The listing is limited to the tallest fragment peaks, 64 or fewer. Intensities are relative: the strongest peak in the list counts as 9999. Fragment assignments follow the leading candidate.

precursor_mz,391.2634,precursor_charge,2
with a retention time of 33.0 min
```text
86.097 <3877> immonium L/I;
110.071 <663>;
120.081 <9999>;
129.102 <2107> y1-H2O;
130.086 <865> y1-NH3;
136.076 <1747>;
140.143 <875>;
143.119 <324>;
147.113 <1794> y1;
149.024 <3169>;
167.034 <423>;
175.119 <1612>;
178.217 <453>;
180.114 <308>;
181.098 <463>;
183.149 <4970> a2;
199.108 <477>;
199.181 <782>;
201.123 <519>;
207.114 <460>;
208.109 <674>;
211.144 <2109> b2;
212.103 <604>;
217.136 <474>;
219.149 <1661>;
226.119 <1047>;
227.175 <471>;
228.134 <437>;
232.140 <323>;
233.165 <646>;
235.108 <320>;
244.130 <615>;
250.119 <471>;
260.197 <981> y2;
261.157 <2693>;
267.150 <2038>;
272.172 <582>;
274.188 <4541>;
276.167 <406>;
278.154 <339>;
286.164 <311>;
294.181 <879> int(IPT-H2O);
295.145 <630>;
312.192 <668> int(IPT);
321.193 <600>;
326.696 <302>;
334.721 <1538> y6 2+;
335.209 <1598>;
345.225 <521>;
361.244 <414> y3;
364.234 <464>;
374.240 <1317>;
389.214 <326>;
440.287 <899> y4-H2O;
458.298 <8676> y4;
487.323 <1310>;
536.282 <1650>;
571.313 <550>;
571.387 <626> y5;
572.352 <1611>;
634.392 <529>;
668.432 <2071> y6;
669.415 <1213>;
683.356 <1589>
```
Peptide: IPIPTLK, 0.80; LPLPTIK, 0.20
The I/L forms fit the peaks equally well.

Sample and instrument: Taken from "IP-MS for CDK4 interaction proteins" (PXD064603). The sample originates from Homo sapiens. Experimental condition: strain: HEK-293T; material: cells; genotype: Flag-CDK4 overexpression; treatment: anti-Flag immunoprecipitation; time: 48 h after transfection; extract: Flag M2-agarose pull-down, SDS-PAGE. Proteins were digested with trypsin. Fragmentation: HCD; instrument: Orbitrap Fusion Lumos.